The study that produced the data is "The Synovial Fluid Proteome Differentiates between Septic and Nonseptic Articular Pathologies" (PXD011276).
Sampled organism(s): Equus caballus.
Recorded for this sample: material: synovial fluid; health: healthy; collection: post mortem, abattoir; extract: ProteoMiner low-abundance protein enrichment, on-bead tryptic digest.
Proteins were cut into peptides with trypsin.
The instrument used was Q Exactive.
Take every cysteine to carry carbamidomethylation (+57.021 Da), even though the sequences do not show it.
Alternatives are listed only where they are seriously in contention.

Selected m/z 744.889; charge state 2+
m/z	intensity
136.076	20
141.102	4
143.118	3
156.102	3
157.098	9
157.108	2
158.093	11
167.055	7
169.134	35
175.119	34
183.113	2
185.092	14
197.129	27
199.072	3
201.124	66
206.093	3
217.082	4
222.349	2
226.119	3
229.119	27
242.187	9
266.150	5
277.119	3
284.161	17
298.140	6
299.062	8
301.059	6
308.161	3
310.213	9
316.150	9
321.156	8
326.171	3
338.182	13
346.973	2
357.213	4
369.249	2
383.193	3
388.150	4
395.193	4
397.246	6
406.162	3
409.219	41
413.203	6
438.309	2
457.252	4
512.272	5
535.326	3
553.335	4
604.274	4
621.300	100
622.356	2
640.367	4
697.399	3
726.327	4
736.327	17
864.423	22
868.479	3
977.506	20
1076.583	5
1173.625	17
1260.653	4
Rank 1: DISPVLKDPDSFR
Estimated probability: 0.99
Other possibilities: none
PTMs: none
Formula: C66H105N17O22
Theoretical neutral mass: 1487.7620 Da
Share of listed intensity explained: 80%
Bond coverage: 9 of 12
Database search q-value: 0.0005
Protein: Adenine phosphoribosyltransferase (APRT, F6RHD5)
Position in protein: 32-44
Organism: Equus caballus
Neutral mass: 1487.763 Da
Stretches of unproven order: D1-I2, P9-D10, S11-F12
Explained peaks:
ion	m/z
SP-28 internal	157.098
y1-18	157.108
y1-17	158.093
PV-28 internal	169.134
y1	175.119
SP internal	185.092
PV internal	197.129
a2	201.124
b2	229.119
LK internal	242.187
SPV-18 internal	266.150
SPV internal	284.161
b3-18	298.140
PVL internal	310.213
b3	316.150
LKD internal	357.213
b4-18	395.193
ISPV internal	397.246
y3	409.219
b4	413.203
PVLK internal	438.309
b5	512.272
PVLKD internal	553.335
y5-17	604.274
y5	621.300
y6	736.327
y7	864.423
b8	868.479
y8	977.506
y9	1076.583
y10	1173.625
y11	1260.653